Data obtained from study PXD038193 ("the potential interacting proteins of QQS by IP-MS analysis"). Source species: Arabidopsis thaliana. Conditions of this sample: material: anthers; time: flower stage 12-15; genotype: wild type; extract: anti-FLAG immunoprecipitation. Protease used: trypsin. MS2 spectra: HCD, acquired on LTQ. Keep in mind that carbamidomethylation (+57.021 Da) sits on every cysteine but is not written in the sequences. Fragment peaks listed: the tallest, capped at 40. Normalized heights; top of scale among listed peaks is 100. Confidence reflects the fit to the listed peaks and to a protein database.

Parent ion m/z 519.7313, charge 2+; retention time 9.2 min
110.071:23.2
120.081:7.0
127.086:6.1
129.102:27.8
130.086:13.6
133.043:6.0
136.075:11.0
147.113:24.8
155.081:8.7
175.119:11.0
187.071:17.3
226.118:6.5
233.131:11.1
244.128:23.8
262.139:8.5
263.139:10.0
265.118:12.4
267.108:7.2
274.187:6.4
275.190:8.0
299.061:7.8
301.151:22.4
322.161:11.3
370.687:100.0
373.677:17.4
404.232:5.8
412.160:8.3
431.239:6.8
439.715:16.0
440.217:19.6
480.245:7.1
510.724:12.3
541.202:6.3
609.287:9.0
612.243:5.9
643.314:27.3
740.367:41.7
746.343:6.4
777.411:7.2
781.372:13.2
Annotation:
y1 147.113
y2 262.139
y4 480.245
y5 609.287
y6 746.343
y6++ 373.677
y1-H2O 129.102
y1-NH3 130.086
y2-H2O 244.128
b3-H2O 412.160
b4-H2O 541.202
b5-H2O 612.243
a2 265.118
p-H2O++ 510.724
imm(H) 110.071
imm(F) 120.081
imm(Y) 136.075
Likeliest peptide: EYHEAFDK
Confidence: 99%
PTMs: none; Precursor mass error: +2.5 ppm; Backbone bonds with an ion: 5 of 7; Precursor neutral mass: 1037.448 Da